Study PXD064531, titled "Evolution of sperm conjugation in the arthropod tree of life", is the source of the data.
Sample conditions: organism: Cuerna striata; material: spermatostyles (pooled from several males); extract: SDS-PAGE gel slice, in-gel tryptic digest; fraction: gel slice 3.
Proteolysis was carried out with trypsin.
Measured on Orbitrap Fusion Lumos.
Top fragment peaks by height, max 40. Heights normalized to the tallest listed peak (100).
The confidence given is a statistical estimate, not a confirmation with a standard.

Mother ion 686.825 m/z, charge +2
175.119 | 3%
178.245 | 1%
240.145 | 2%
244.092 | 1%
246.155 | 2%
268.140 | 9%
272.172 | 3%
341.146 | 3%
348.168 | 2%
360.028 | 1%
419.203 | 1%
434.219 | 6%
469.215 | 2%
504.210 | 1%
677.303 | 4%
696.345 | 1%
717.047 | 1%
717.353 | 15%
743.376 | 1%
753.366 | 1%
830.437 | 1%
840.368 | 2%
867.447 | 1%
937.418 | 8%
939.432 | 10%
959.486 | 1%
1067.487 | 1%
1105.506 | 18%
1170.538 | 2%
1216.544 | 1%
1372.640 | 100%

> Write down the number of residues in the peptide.
Its length is 12 residues.

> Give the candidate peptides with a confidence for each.
* [Gln->pyro-Glu]-QRPAPYGADQMR | 0.99

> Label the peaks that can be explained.
y1+ 175.119, a2+ 240.145, int. GAD 244.092, b2+ 268.140, b3-NH3+ 348.168, b4-NH3+ 419.203, y3+ 434.219, y8++ 469.215, int. PYGAD 504.210, y6+ 677.303, b6+ 696.345, b7+ 753.366, y7+ 840.368, y8+ 937.418, b9+ 939.432, b10+ 1067.487, y10+ 1105.506, p+ 1372.640